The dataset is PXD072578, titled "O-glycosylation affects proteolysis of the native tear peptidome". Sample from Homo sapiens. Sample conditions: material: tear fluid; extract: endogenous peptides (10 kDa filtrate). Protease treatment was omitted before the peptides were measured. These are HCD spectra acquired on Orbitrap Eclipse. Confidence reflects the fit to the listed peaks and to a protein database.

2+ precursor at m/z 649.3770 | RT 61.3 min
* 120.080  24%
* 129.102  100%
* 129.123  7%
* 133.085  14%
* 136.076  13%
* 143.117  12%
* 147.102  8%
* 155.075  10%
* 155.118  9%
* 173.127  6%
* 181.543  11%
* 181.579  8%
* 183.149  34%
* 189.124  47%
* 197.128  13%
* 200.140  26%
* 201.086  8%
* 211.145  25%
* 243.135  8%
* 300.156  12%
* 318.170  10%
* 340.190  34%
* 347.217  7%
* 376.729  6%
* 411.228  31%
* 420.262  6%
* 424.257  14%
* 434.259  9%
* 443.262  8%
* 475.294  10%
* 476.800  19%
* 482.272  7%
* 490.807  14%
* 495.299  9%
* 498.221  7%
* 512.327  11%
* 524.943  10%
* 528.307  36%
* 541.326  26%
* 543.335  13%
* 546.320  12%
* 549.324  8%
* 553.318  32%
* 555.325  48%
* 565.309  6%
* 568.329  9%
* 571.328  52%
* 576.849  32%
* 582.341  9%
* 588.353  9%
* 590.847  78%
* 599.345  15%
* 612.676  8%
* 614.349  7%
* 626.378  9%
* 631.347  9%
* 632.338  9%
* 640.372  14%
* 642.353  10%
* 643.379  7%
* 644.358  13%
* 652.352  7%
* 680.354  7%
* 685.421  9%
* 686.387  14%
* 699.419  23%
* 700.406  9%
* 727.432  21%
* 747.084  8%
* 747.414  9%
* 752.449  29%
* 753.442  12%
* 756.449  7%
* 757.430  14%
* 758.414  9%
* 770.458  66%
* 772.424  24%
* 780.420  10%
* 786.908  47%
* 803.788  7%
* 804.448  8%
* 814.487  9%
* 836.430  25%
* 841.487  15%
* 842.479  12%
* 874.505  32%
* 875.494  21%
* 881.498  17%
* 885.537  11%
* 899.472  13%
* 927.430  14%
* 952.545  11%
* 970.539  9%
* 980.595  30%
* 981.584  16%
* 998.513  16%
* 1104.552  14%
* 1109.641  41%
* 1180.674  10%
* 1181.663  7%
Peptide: [Gln->pyro-Glu]-QLAKFKAPLEAV 0.99
Mods: cyclisation to pyroglutamate on the N-terminus; Calculated mass: 1296.7442 Da; Bond coverage: 8 of 11; Species: Homo sapiens; Observed mass: 1296.739 Da
Annotation: 189.124 is y2; 318.170 is y3; 528.307 is y5; 599.345 is y6; 727.432 is y7; 874.505 is y8; 424.257 is b4; 571.328 is b5; 699.419 is b6; 770.458 is b7; 434.259 is b8(2+); 980.595 is b9; 490.807 is b9(2+); 1109.641 is b10; 555.325 is b10(2+); 1180.674 is b11; 590.847 is b11(2+); 300.156 is y3-18; 553.318 is b5-18; 752.449 is b7-18; 753.442 is b7-17; 376.729 is b7-18(2+); 546.320 is b10-18(2+); 197.128 is a2; 543.335 is a5; 640.372 is prec-18(2+); 183.149 is int(PL-28); 200.140 is int(AK); 201.086 is int(EA); 211.145 is int(PL); 243.135 is int(LE); 340.190 is int(PLE); 411.228 is int(APLE); 120.080 is immonium F